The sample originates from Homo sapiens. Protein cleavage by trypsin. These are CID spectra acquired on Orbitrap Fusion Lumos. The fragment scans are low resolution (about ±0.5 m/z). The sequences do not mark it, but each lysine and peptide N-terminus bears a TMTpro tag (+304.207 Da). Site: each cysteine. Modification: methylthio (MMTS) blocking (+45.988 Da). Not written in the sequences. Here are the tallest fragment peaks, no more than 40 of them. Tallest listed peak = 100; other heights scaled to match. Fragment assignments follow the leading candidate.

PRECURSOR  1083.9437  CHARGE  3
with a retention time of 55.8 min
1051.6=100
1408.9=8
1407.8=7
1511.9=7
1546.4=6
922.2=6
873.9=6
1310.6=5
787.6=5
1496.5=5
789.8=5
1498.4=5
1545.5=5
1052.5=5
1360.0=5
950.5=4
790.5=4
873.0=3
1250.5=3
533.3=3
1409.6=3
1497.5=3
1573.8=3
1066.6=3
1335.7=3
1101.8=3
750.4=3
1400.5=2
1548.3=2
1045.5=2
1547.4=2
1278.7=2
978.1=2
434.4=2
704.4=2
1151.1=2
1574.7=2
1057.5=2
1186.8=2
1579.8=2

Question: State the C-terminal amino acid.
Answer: Lysine, symbol K.

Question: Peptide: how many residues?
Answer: Length: 18 residues.

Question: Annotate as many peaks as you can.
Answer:
1051.6	precursor-H3PO4+++
1408.9	y17++
1407.8	b7+
922.2	y11++
787.6	b9-H3PO4++
950.5	y6+
873.0	y11-H3PO4++
533.3	b2+
1573.8	b9-H3PO4+
1335.7	b16++
1101.8	b12-H3PO4++
750.4	y4+
1278.7	b6+
704.4	b7++
1574.7	b9-H3PO4+ iso1

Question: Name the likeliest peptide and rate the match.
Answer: EVPSKEEPS[Phospho]PVKAEVAEK (98%)